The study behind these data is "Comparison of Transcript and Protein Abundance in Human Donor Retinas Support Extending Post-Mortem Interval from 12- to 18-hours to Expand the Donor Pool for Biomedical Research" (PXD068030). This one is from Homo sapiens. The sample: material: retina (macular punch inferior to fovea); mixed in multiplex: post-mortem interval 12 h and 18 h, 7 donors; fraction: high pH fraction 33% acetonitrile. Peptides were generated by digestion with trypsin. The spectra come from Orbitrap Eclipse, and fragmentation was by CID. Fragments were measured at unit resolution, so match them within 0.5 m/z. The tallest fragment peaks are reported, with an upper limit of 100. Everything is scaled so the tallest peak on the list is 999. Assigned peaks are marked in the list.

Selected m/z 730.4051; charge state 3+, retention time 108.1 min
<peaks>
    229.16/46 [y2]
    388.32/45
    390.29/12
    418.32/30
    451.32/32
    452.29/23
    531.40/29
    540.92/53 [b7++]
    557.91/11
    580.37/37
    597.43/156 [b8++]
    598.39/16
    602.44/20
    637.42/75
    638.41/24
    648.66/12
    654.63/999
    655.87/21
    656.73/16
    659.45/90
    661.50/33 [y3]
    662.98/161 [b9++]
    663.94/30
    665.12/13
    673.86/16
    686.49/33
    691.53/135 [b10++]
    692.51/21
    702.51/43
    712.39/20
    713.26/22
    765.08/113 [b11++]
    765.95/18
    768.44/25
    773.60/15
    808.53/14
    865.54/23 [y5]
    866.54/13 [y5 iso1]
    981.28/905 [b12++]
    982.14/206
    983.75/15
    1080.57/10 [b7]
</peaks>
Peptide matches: {"[+304.2071]-FDDPGLMLMGFK[+304.2071]PL": 0.90}
Monoisotopic mass: 2188.1922 Da | Bond coverage: 6 of 13 | Species: Homo sapiens | Observed mass: 2188.193 Da | Termini: one end was not made by the enzyme | Order taken from the database: F1-M7, P13-L14